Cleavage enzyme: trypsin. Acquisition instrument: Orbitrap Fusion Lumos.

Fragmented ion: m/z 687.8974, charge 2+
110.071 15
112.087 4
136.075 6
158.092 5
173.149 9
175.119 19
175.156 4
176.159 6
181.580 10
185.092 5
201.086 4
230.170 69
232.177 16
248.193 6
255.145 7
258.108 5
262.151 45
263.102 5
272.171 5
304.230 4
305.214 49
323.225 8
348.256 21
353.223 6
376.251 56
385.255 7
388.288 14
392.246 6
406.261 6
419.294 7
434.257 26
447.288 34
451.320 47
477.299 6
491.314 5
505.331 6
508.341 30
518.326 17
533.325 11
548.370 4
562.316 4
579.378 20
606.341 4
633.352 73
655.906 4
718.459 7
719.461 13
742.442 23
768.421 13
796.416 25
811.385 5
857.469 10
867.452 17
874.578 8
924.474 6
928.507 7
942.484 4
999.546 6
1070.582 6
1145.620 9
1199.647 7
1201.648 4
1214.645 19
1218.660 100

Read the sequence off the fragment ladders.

Precursor neutral mass is 1373.780 Da (m/z 687.8974, charge state 2+).

y ladder (C-terminus first), start = water + proton (19.018):
y1 451.320: +432.302 = K(+304.21)
y2 508.341: +57.021 = G
y3 579.378: +71.037 = A
y4 742.442: +163.064 = Y
y5 857.469: +115.027 = D
y6 928.507: +71.038 = A
y7 999.546: +71.039 = A
The gap from the last y ion to the whole peptide (MH+) is 375.24, which corresponds to A with the terminal +304.21

b fragments, read from the N-terminus, starting with one proton (1.007):
b1 376.251: +375.244 = A with the terminal +304.21
b2 447.288: +71.037 = A
b3 518.326: +71.038 = A
b4 633.352: +115.026 = D
b5 796.416: +163.064 = Y
b6 867.452: +71.036 = A
b7 924.474: +57.022 = G
Gap between the last b ion and the whole peptide (MH+, less water): 432.30 = K(+304.21)

The matching sequence is [TMTpro]-AAADYAGK[TMTpro], which has a calculated mass of 1373.780 Da.

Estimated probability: 99%
Fragment matches: 136.08 is imm. Y; 258.11 is int AAD; 305.21 is intact tag; 348.26 is a1; 376.25 is b1; 419.29 is a2; 447.29 is b2; 451.32 is y1; 491.31 is y2-NH3; 508.34 is y2; 518.33 is b3; 579.38 is y3; 633.35 is b4; 742.44 is y4; 768.42 is a5; 796.42 is b5; 857.47 is y5; 867.45 is b6; 924.47 is b7; 928.51 is y6; 999.55 is y7